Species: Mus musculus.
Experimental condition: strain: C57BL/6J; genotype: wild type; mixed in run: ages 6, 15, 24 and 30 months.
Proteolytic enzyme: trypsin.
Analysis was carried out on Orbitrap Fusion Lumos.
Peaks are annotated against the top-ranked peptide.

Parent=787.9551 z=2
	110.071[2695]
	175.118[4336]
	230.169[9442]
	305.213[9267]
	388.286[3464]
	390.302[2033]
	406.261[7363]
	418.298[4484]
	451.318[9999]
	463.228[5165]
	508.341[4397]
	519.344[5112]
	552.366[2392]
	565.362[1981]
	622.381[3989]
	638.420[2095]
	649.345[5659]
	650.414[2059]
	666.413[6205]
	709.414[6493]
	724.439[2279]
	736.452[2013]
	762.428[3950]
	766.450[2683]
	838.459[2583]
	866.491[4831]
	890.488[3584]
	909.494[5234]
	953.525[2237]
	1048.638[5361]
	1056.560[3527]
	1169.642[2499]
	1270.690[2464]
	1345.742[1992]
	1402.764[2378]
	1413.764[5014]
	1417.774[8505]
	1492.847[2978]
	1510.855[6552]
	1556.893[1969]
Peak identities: 451.318 y(1) +K[TMTpro] | 565.362 y(2) +N | 622.381 y(3) +G | 709.414 y(4) +S | 838.459 y(5) +E | 909.494 y(6) +A | 1056.560 y(7) +F | 1169.642 y(8) +L | 406.261 b(1) +[TMTpro]-T | 519.344 b(2) +L | 666.413 b(3) +F | 866.491 b(5) +AE | 953.525 b(6) +S | 638.420 a(3) | 305.213 tag ion
Ranked matches:
1. [TMTpro]-TLFAESGNK[TMTpro]: almost certain
Formula: C58[13C]14H117N13[15N]4O21
Error: -0.3 ppm
Cleavage: one end was not made by the enzyme